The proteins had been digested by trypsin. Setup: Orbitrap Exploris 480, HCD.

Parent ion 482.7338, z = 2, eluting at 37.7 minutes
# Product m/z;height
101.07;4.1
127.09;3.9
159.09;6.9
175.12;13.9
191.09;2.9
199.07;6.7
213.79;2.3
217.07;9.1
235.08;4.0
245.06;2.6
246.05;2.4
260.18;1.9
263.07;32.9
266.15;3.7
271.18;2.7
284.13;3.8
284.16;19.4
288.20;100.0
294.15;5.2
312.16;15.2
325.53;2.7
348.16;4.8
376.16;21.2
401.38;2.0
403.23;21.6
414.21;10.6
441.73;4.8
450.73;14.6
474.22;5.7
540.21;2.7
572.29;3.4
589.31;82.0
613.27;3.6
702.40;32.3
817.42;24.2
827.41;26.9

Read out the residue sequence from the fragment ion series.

The precursor at m/z 482.7338, charge 2+, has a neutral mass of 963.453 Da.

y series, read from the C-terminus, starting from water plus a proton (19.018):
y1 175.12: +156.10 = R
y2 288.20: +113.08 = L/I
y3 403.23: +115.03 = D
y4 589.31: +186.08 = W
y5 702.40: +113.09 = L/I
y6 817.42: +115.02 = D
Mass difference, last y ion to MH+: 147.04 = M(+15.99)

Start at 1.007 (a proton) and follow the b series from the N-terminus:
b2 263.07: +262.06 = a gap, perhaps D + M(+15.99), or M + M
b3 376.16: +113.09 = L/I

Record: peptide M[Oxidation]DIWDLR, matched; mass 963.448 Da, calculated. These steps cannot tell L from I.

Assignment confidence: 0.99
What each peak is: y2 at 288.20 | y4 at 589.31 | b2 at 263.07 | y5 at 702.40 | y6 at 817.42 | y3 at 403.23 | b3 at 376.16 | b3-64 at 312.16 | p-64^2+ at 450.73 | y1 at 175.12 | W immonium at 159.09 | b2-64 at 199.07 | p-17^2+ at 474.22 | a3 at 348.16 | a2 at 235.08 | b5-64 at 613.27 | y4-17 at 572.29 | y2-17 at 271.18 | b2-18 at 245.06